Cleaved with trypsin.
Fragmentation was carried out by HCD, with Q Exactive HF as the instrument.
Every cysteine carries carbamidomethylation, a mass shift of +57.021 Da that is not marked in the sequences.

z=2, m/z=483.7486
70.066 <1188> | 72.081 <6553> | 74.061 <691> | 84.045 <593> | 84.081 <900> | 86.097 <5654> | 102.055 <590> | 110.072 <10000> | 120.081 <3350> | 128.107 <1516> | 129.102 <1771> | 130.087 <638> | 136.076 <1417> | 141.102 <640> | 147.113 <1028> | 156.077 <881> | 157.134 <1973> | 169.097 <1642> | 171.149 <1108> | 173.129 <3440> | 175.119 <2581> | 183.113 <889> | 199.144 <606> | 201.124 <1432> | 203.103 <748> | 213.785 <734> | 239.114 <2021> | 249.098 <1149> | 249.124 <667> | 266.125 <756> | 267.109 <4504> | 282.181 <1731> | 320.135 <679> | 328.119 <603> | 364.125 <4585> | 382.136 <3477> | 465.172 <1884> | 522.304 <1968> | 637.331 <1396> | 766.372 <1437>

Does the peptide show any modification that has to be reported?
The answer is no.

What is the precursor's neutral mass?
Neutral mass: 965.483 Da; formula: (m/z − 1.00728) × 2.

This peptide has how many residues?
Residue count: 8.

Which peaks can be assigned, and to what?
y1 +R 175.12; y4 +SFI 522.30; y5 +D 637.33; y6 +E 766.37; b2 +VT 201.12; b2-H2O 183.11; a2 173.13; immonium V 72.08; immonium T 74.06; immonium E-H2O 84.05; immonium L/I 86.10; immonium E 102.06; immonium F 120.08

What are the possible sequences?
VTEDSFIR - 99%

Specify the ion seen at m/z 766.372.
m/z 766.372 is due to y6, that is, the last 6 residues (EDSFIR), charge 1+.

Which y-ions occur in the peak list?
y1, y4, y5 and y6.

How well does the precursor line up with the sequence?
The m/z should be 483.7482 in theory, so the error is +0.9 ppm.